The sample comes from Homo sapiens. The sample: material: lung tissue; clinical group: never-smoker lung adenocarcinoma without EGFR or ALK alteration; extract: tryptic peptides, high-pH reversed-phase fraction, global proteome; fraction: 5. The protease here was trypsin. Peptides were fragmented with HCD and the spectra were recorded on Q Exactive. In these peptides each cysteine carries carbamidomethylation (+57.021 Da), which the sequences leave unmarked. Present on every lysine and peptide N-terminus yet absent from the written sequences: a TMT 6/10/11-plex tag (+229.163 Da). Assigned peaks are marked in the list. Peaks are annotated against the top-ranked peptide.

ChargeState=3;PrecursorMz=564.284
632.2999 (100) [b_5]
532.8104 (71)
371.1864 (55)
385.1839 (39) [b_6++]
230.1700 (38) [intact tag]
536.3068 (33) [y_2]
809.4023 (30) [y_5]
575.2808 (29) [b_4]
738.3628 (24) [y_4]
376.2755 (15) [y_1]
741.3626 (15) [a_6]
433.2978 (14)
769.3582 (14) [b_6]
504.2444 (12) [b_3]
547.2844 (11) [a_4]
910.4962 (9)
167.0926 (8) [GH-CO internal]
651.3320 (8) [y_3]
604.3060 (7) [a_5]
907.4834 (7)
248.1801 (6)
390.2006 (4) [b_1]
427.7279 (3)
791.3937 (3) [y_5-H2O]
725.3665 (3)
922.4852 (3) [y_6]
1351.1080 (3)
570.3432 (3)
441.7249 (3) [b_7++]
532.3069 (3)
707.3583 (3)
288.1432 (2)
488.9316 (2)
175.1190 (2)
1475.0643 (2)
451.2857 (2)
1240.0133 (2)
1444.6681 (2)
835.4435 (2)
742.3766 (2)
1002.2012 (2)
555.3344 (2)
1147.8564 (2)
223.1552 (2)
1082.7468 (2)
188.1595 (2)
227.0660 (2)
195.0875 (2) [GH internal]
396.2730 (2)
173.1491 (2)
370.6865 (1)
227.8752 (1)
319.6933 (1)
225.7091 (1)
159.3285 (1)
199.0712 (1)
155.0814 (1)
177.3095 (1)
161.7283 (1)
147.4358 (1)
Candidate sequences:
- CGGAGHIASDCK	99%
Theoretical neutral mass: 1689.8333 Da | Source protein: Splicing factor 1 (SF1, Q15637) | Protein positions: 282-293 | Organism: Homo sapiens | Order not fixed by the main ion series: none